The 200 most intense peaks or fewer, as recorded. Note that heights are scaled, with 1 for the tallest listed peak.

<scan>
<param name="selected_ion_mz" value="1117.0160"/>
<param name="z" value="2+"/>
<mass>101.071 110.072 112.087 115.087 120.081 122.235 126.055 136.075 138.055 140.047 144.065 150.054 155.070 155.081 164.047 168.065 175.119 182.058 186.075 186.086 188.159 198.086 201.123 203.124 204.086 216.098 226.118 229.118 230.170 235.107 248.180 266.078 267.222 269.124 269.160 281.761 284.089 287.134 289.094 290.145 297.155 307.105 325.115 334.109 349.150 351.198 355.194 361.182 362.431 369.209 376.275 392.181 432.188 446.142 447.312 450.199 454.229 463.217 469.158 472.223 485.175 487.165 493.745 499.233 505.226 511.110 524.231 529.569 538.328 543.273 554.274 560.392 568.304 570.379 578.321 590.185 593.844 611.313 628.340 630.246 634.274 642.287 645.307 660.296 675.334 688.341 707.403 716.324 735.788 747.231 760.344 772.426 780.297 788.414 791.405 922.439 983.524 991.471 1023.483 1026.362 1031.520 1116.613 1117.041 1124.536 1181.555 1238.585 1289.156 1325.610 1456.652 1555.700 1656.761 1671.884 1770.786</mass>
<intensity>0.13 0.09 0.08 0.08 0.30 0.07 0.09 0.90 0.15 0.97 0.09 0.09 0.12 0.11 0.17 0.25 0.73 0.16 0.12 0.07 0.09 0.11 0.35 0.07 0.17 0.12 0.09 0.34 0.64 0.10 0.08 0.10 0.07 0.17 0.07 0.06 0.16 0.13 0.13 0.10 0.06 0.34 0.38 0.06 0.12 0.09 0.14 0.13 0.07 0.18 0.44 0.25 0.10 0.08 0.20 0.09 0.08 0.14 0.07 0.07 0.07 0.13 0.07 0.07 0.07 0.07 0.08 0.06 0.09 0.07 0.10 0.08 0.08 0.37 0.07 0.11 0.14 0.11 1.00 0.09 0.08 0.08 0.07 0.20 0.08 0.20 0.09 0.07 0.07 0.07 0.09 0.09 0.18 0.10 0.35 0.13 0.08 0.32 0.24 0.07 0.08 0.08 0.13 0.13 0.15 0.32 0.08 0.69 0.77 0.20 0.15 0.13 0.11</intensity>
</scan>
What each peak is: 112.087 immonium R-NH3, 136.075 immonium Y, 155.081 internal PG, 175.119 y1+, 186.086 internal AN, 198.086 internal NT-H2O, 201.123 a2+, 216.098 internal NT, 229.118 b2+, 235.107 internal YA, 269.124 internal ANT-H2O, 287.134 internal ANT, 290.145 y2+, 349.150 internal YAN, 361.182 y3+, 392.181 b3+, 450.199 internal YANT, 454.229 internal PGLAD, 463.217 b4+, 611.313 y6-NH3+, 628.340 y6+, 660.296 b6-H2O+, 760.344 b7-NH3+, 791.405 y7+, 922.439 y8+, 1023.483 y9+, 1124.536 y10+, 1181.555 y11+, 1238.585 y12+, 1325.610 y13+, 1456.652 y14+, 1555.700 y15+, 1656.761 y16+, 1770.786 y17+
Potential peptides:
- DLYANTVMSGGTTMYPGLADR [99%]
Chemical formula: C95H149N25O33S2 | Theoretical neutral mass: 2232.0191 Da | Error: -0.7 ppm | Share of listed intensity explained: 45% | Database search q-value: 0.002 | Precursor neutral mass: 2232.017 Da

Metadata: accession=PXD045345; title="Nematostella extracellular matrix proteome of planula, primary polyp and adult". The sample was prepared from Nematostella vectensis. Experimental condition: material: decellularized mesoglea (extracellular matrix). Peptides were produced with trypsin as the protease. The data come from Q Exactive.